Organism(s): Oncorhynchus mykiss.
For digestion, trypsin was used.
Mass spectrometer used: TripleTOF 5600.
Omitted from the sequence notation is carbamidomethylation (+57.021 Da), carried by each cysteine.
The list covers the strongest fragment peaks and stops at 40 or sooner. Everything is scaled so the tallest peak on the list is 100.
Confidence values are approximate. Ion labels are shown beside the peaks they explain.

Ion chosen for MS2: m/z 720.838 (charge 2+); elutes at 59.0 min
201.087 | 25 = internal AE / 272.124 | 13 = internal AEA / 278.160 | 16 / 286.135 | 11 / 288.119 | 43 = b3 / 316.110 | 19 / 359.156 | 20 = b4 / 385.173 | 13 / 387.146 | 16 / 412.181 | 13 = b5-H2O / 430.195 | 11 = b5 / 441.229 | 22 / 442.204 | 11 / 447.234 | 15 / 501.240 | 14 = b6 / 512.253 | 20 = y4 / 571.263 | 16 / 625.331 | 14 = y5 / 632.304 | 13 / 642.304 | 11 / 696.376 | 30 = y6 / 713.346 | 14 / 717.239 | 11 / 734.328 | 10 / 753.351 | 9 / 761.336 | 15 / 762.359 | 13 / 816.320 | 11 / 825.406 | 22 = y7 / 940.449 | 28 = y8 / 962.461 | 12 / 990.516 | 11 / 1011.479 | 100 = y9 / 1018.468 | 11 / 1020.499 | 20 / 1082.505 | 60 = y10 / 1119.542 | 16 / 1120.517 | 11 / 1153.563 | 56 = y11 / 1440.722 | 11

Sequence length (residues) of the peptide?
It has 14 residues.

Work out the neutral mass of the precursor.
1439.661 Da = 2 × (m/z − 1.00728).

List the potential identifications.
SAEAAADEALAYMK (confident, 99%)